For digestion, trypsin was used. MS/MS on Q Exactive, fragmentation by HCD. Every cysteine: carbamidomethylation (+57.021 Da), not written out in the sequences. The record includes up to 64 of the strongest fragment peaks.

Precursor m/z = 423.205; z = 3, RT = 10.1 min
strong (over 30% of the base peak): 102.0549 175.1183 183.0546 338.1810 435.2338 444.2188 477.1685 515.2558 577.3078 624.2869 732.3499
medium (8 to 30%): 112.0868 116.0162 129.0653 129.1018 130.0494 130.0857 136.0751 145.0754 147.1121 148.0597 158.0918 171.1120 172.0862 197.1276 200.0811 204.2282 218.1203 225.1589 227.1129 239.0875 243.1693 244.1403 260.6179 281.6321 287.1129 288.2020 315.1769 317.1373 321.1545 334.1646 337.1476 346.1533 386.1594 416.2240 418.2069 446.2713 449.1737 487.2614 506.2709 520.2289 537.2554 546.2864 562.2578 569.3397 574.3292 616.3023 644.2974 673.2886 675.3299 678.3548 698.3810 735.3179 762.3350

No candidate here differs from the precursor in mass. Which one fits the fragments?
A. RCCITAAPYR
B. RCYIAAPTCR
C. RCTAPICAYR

It's A: RCCITAAPYR.

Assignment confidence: high
Annotation: imm R-NH3 = 112.0868, imm Y = 136.0751, y1-NH3 = 158.0918, y1 = 175.1183, y3^2 = 218.1203, b3^2 = 239.0875, b4-NH3^2 = 287.1129, b2 = 317.1373, y2-NH3 = 321.1545, b5-H2O^2 = 337.1476, y2 = 338.1810, b5^2 = 346.1533, y3-NH3 = 418.2069, y3 = 435.2338, a3 = 449.1737, b3 = 477.1685, y4 = 506.2709, y5 = 577.3078, b5-H2O = 673.2886, y6 = 678.3548, b6 = 762.3350